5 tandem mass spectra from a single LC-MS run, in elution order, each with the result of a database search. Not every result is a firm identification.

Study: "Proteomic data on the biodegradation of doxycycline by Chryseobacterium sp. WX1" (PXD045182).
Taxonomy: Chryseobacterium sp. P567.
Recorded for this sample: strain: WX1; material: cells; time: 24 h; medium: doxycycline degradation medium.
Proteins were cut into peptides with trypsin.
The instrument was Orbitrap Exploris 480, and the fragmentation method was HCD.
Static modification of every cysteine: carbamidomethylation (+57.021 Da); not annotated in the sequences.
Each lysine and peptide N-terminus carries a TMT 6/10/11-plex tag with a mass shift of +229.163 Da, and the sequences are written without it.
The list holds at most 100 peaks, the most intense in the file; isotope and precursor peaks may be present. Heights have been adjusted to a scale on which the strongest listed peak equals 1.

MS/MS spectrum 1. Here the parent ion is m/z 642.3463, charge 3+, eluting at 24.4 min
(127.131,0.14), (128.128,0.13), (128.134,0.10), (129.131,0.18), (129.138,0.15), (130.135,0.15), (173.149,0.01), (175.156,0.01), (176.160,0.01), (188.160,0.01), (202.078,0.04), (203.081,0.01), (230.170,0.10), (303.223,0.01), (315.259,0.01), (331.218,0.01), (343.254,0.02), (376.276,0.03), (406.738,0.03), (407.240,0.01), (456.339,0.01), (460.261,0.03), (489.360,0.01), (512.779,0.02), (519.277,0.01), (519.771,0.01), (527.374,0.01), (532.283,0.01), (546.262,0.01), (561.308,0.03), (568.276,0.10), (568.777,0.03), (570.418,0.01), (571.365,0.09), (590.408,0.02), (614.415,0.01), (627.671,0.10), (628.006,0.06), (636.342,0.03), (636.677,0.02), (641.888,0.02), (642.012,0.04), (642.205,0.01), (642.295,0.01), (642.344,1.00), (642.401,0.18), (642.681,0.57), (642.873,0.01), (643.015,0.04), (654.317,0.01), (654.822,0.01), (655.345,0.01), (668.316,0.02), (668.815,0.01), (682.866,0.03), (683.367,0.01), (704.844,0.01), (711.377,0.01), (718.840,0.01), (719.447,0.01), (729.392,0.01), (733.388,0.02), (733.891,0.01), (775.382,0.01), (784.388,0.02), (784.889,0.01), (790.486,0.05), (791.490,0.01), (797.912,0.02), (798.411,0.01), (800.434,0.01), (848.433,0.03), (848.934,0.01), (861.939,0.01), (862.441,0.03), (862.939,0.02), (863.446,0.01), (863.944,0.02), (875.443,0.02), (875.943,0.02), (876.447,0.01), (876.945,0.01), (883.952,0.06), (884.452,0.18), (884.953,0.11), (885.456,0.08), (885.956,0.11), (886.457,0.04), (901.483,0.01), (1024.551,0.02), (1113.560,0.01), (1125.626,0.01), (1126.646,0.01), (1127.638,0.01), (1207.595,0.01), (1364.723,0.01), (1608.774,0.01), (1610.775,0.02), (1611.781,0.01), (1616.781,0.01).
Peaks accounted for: y1 at 376.276; y2 at 489.360; y3 at 590.408; y4 at 719.447; y5 at 790.486; y7 at 1024.551; y7^2 at 512.779; y11 at 1364.723; y11^2 at 682.866; y12^2 at 733.388; y13^2 at 797.912; b1 at 331.218; b2 at 460.261; b3 at 561.308; b5 at 729.392; b6 at 800.434; b7 at 901.483; a1 at 303.223; prec-H2O^3 at 636.342; prec^3 at 642.344; tag ion at 230.170; reporter at 127.131; reporter at 128.128; reporter at 128.134; reporter at 129.131; reporter at 129.138; reporter at 130.135; prec-H2O^3 isotope at 636.677; prec^3 isotope at 642.681; prec^3 2nd isotope at 643.015; y11^2 isotope at 683.367; y12^2 isotope at 733.891; y5 isotope at 791.490; y13^2 isotope at 798.411
Matches:
- TETPAATPDAETLK plus a sodium ion in place of a proton (+21.982 Da), site not determined, probability 90%
Precursor neutral mass: 1924.017 Da

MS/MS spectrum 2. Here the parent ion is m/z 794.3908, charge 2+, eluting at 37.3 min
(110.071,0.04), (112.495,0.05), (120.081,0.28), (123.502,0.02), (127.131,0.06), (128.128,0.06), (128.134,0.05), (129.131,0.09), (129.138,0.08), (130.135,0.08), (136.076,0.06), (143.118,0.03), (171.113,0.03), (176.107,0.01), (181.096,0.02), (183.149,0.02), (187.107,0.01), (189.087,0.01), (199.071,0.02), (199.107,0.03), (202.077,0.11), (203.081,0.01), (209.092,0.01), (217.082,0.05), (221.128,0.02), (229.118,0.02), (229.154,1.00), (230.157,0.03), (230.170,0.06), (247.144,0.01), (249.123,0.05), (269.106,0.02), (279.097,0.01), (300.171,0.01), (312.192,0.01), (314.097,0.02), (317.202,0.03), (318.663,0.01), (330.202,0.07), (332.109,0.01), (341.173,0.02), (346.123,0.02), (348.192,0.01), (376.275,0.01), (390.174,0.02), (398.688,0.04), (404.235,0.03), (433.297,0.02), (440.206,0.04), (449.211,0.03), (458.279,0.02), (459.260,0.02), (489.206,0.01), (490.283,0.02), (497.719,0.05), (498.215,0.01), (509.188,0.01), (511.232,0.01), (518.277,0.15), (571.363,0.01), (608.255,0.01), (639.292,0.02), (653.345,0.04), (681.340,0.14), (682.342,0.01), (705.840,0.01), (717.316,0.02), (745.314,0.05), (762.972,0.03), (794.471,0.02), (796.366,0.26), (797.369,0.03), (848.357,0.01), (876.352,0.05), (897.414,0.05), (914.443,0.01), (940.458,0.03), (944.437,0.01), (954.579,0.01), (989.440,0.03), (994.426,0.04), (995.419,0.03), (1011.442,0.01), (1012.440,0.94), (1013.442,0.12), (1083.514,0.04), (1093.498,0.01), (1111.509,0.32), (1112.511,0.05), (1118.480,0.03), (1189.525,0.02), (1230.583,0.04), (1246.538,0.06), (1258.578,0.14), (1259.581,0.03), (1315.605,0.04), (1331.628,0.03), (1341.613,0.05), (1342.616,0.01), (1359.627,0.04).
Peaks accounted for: y2 at 229.154; y3 at 330.202; b1 at 317.202; b2 at 404.235; b3 at 518.277; b4 at 681.340; b5 at 796.366; b6 at 897.414; b7 at 1012.440; b8 at 1111.509; b9 at 1258.578; b10 at 1359.627; y3-H2O at 312.192; y4-H2O at 459.260; b7-H2O at 994.426; b8-H2O at 1093.498; b10-H2O at 1341.613; a3 at 490.283; a4 at 653.345; a8 at 1083.514; a9 at 1230.583; a10 at 1331.628; int. TP-CO at 171.113; int. TP-H2O at 181.096; int. DT-CO at 189.087; int. DT-H2O at 199.071; int. TP at 199.107; int. DT at 217.082; int. FT-CO at 221.128; int. VF at 247.144; int. FT at 249.123; int. YD at 279.097; int. DTD-H2O at 314.097; int. DTD at 332.109; int. VFT at 348.192; immonium F at 120.081; immonium Y at 136.076; tag ion at 230.170; reporter at 127.131; reporter at 128.128; reporter at 128.134; reporter at 129.131; reporter at 129.138; reporter at 130.135; y2 isotope at 230.157; b4 isotope at 682.342; b5 isotope at 797.369; b7 isotope at 1013.442; b8 isotope at 1112.511; b9 isotope at 1259.581; b10-H2O isotope at 1342.616
Matches:
- SSNYDTDVFTPL, probability 99%
Molecular formula: C68[13C]4H107N14[15N]O25
Calculated monoisotopic mass: 1586.7667 Da
Error: +0.2 ppm
Share of listed intensity explained: 80%
Precursor neutral mass: 1586.767 Da
Cleavage: one end was not made by the enzyme
Residues the ladder does not order: P11-L12

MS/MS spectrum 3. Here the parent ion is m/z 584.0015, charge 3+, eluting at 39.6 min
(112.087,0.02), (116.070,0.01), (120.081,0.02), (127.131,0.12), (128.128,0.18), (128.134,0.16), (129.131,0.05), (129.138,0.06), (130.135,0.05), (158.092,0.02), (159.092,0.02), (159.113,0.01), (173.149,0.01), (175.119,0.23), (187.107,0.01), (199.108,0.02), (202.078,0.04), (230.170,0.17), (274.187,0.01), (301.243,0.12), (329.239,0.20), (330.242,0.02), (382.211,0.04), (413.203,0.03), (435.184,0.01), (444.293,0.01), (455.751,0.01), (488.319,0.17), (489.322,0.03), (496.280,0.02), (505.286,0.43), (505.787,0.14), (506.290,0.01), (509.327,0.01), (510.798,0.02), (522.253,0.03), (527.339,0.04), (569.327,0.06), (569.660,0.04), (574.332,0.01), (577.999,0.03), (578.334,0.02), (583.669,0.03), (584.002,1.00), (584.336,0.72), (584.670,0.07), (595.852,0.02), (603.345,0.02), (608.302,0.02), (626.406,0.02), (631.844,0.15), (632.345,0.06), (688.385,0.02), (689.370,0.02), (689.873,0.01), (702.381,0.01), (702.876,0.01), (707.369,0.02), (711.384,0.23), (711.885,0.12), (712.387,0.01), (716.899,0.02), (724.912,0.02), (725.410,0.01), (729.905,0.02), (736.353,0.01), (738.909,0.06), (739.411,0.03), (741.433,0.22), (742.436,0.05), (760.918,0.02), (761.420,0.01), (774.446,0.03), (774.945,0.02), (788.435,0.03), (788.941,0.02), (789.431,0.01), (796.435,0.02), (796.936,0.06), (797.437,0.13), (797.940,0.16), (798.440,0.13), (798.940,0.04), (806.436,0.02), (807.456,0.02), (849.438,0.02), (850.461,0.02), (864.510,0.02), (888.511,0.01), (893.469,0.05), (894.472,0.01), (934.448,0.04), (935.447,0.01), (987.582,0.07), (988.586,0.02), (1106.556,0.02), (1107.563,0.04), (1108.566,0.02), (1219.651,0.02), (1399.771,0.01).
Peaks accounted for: no assignments
Matches: unknown
Precursor neutral mass: 1748.983 Da

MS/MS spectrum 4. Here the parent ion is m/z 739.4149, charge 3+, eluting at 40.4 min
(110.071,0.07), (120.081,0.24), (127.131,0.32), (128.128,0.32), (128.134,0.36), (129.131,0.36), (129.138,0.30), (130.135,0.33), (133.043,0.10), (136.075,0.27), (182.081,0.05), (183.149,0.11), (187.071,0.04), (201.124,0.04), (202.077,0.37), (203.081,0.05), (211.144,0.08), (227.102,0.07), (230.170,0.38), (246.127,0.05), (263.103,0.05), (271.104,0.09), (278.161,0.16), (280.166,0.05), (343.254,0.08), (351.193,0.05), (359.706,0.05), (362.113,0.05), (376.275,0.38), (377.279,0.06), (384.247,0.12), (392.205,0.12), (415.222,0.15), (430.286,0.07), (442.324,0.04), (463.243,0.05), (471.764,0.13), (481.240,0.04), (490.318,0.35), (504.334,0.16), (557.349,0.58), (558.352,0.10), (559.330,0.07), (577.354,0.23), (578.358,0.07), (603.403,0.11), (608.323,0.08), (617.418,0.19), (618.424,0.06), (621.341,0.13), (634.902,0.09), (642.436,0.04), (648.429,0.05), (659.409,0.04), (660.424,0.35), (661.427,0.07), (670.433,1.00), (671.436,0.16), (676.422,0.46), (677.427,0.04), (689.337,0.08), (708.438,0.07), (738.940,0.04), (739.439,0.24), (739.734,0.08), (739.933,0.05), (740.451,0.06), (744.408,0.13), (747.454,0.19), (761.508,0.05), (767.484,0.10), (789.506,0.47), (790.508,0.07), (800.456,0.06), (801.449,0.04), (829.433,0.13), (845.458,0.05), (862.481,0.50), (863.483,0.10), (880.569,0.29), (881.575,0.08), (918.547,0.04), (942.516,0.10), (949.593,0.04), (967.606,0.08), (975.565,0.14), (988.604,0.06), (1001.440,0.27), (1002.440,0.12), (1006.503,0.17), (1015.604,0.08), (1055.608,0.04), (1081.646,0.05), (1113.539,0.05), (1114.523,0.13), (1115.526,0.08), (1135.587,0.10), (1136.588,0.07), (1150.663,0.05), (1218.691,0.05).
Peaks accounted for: y1 at 376.275; y2 at 490.318; y3 at 603.403; y4 at 660.424; y5 at 747.454; y6 at 862.481; y7 at 975.565; y8 at 1135.587; b1 at 343.254; b2 at 442.324; b3 at 557.349; b4 at 670.433; b5 at 767.484; b6 at 880.569; b7 at 967.606; b8 at 1081.646; y6-NH3 at 845.458; b7-H2O at 949.593; a4 at 642.436; int. SNC at 362.113; immonium C(cam) at 133.043; tag ion at 230.170; reporter at 127.131; reporter at 128.128; reporter at 128.134; reporter at 129.131; reporter at 129.138; reporter at 130.135; y1 isotope at 377.279; b3 isotope at 558.352; y4 isotope at 661.427; b4 isotope at 671.436; y6 isotope at 863.483; b6 isotope at 881.575; y8 isotope at 1136.588
Matches:
- LVDIPISNCLN[+0.9840]SGLNK, probability 99%
Molecular formula: C91[13C]8H168N22[15N]2O30S
Calculated monoisotopic mass: 2215.2288 Da
Error: -2.7 ppm
Share of listed intensity explained: 52%
Precursor neutral mass: 2215.223 Da
Residues the ladder does not order: none

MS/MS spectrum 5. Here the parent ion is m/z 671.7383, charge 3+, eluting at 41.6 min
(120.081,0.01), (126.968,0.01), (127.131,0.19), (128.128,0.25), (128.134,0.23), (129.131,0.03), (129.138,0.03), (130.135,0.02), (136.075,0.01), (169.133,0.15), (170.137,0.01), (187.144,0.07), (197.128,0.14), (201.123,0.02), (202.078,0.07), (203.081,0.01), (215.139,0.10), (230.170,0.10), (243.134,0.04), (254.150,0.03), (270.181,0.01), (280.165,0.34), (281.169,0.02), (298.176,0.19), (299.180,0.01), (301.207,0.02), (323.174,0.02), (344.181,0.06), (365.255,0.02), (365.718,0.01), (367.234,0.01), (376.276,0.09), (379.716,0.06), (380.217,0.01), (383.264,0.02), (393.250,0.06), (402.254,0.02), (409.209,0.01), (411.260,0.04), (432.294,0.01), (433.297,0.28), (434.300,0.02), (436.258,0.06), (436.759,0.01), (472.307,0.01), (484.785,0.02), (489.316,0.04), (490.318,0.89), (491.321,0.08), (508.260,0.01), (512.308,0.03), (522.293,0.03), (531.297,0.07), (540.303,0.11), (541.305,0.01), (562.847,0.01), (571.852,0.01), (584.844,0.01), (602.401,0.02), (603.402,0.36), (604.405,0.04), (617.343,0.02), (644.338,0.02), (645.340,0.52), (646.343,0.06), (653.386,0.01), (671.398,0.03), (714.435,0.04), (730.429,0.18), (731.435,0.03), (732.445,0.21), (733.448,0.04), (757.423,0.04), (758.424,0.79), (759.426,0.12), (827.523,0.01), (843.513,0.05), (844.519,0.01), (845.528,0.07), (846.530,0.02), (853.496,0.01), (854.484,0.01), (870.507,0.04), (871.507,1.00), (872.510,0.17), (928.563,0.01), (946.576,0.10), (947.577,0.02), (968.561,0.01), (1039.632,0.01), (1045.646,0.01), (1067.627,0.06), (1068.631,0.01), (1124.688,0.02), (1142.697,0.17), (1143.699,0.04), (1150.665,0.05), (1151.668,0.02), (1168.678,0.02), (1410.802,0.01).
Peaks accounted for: y1 at 376.276; y2 at 433.297; y3 at 490.318; y4 at 603.402; y5 at 732.445; y6 at 845.528; y7 at 946.576; y8 at 1045.646; y9 at 1142.697; y9^2 at 571.852; b1 at 301.207; b2 at 402.254; b3 at 531.297; b4 at 645.340; b5 at 758.424; b6 at 871.507; b7 at 968.561; b8 at 1067.627; b9 at 1168.678; b11 at 1410.802; y3-H2O at 472.307; y5-H2O at 714.435; y6-H2O at 827.523; y7-H2O at 928.563; y9-H2O at 1124.688; y9-H2O^2 at 562.847; b6-H2O at 853.496; b6-NH3 at 854.484; b9-H2O at 1150.665; a4 at 617.343; a5 at 730.429; a6 at 843.513; a8 at 1039.632; int. PV-CO at 169.133; int. TL-CO at 187.144; int. PV at 197.128; int. VT at 201.123; int. TL at 215.139; int. LE at 243.134; int. PVT-H2O at 280.165; int. PVT at 298.176; int. TLE at 344.181; int. IPVT at 411.260; int. PVTLE at 540.303; int. PVTLEL at 653.386; tag ion at 230.170; reporter at 127.131; reporter at 128.128; reporter at 128.134; reporter at 129.131; reporter at 129.138; reporter at 130.135; int. PV-CO isotope at 170.137; int. PVT-H2O isotope at 281.169; int. PVT isotope at 299.180; y2 isotope at 434.300; y3 isotope at 491.321; int. PVTLE isotope at 541.305; y4 isotope at 604.405; b4 isotope at 646.343; a5 isotope at 731.435; y5 isotope at 733.448; b5 isotope at 759.426; a6 isotope at 844.519; y6 isotope at 846.530; b6 isotope at 872.510; y7 isotope at 947.577; b8 isotope at 1068.631; y9 isotope at 1143.699; b9-H2O isotope at 1151.668
Matches:
- ATENIIPVTLELGGK, probability 99%
Molecular formula: C85[13C]8H159N19[15N]2O27
Calculated monoisotopic mass: 2012.1923 Da
Error: +0.4 ppm
Share of listed intensity explained: 92%
Precursor neutral mass: 2012.193 Da
Cleavage: one end was not made by the enzyme
Residues the ladder does not order: none